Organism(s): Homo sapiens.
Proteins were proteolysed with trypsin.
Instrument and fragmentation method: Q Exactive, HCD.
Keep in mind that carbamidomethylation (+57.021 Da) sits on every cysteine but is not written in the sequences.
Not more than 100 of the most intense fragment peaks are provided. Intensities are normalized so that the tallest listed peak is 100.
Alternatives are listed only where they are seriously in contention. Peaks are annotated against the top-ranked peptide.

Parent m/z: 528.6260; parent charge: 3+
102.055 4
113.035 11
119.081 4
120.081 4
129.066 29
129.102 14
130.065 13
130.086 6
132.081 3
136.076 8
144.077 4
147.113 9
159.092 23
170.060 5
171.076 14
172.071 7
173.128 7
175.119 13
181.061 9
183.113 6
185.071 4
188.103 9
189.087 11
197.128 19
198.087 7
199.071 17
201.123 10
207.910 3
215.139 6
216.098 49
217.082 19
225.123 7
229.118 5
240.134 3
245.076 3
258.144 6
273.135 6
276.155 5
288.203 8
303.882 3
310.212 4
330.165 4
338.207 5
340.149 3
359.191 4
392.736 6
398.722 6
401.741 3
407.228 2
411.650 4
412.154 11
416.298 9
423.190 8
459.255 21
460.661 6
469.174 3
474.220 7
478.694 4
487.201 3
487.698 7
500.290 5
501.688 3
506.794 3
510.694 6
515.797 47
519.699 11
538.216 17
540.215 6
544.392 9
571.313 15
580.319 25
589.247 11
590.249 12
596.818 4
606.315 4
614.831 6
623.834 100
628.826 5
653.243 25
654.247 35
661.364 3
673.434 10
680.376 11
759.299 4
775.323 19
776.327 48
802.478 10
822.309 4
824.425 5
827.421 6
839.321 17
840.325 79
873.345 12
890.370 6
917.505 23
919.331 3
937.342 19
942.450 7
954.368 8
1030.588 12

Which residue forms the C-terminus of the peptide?
That is arginine (R).

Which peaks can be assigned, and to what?
175.119 -> y1 +R, 288.203 -> y2 +I, 416.298 -> y3 +K, 544.392 -> y4 +K, 673.434 -> y5 +E, 802.478 -> y6 +E, 401.741 -> y6++, 917.505 -> y7 +D, 459.255 -> y7++, 1030.588 -> y8 +L, 515.797 -> y8++, 580.319 -> y9++ +E, 623.834 -> y10++ +S, 680.376 -> y11++ +L, 225.123 -> b2 +[-17.0265]-QL, 338.207 -> b3 +L, 392.736 -> y6-H2O++, 506.794 -> y8-H2O++, 571.313 -> y9-H2O++, 614.831 -> y10-H2O++, 407.228 -> b4-H2O, 197.128 -> a2, 310.212 -> a3, 330.165 -> int. LSE, 487.201 -> int. ELDE, 102.055 -> imm E

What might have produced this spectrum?
[-17.0265]-QLLSELDEEKKIR
Probability: 99%

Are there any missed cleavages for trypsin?
Yes; the enzyme missed 2, after K10 and K11.

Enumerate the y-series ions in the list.
y1, y2, y3, y4, y5, y6, y7, y8, y9, y10 and y11.

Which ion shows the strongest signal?
The ion y10++ accounts for m/z 623.834: the last 10 residues (SELDEEKKIR), charge 2+.

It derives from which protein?
SH3 domain-containing kinase-binding protein 1 (SH3KBP1, Q96B97), residues 636 to 648.